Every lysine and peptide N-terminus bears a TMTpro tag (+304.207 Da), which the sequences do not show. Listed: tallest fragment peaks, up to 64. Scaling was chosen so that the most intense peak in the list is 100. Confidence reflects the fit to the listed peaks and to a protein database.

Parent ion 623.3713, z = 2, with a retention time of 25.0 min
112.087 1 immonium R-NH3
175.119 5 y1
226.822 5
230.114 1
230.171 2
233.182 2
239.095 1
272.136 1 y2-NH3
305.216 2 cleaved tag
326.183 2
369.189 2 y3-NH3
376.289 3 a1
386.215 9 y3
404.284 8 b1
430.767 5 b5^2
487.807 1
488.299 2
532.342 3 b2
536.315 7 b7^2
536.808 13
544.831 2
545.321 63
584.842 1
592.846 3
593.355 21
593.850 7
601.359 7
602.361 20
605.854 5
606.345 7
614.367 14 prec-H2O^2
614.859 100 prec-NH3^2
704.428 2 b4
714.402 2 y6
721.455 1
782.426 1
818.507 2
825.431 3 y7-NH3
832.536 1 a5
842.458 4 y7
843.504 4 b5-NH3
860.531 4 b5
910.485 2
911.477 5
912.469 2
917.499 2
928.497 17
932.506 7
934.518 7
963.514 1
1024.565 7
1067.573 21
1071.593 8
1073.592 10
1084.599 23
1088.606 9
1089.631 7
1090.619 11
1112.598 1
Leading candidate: VQTARPNR
Estimated confidence: 0.95
Modified residues: only the fixed ones
Calculated monoisotopic mass: 1244.7274 Da
Intensity explained: 36%
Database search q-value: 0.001
Measured neutral mass: 1244.728 Da
Residues whose order the peaks leave open: T3-A4, P6-N7

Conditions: The sample was digested using trypsin. The experiment used Orbitrap Fusion Lumos as its mass spectrometer.